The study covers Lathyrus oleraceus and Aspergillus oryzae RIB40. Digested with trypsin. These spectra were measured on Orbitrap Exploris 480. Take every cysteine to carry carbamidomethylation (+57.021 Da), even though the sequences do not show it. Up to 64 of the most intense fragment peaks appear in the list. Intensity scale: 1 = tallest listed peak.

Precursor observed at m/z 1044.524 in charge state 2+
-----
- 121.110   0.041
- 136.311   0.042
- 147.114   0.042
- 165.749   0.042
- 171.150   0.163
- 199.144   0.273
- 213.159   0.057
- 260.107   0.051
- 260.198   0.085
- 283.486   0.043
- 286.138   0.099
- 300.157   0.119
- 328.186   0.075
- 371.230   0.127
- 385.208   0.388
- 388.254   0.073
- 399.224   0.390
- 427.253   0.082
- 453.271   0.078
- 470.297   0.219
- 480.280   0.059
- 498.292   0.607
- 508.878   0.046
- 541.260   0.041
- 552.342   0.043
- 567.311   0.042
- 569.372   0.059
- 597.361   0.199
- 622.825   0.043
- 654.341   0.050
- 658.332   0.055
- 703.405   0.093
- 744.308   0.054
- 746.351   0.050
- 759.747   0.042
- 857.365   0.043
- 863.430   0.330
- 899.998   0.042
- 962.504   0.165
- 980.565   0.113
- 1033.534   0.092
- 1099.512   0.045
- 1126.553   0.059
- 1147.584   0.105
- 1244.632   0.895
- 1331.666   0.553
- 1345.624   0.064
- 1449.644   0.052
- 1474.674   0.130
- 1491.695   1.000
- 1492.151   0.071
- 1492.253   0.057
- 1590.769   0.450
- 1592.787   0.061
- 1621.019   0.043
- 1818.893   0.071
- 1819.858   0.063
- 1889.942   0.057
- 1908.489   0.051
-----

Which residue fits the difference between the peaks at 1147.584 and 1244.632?
For a gap of 97.048, the match is proline (P), with residue mass 97.053.

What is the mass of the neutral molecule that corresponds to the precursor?
Subtract 1.00728 from the m/z and multiply the result by 2: 2087.033 Da.

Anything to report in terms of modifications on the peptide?
None to report.

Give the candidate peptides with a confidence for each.
VVADLVCSPNAVCSDIQLK
Conf.: high

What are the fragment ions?
y1 +K 147.114, y2 +L 260.198, y3 +Q 388.254, y6 +SDI 703.405, y7 +C 863.430, y8 +V 962.504, y9 +A 1033.534, y10 +N 1147.584, y11 +P 1244.632, y11^2 622.825, y12 +S 1331.666, y13 +C 1491.695, y13^2 746.351, y14 +V 1590.769, y16 +DL 1818.893, y17 +A 1889.942, b2 +VV 199.144, b4 +AD 385.208, b5 +L 498.292, b6 +V 597.361, b11 1126.553, y3-NH3 371.230, y13-NH3 1474.674, b5-H2O 480.280, a2 171.150, a5 470.297, int(LV) 213.159, int(VC) 260.107, int(VAD) 286.138, int(ADL) 300.157, int(DLV) 328.186, int(VADL) 399.224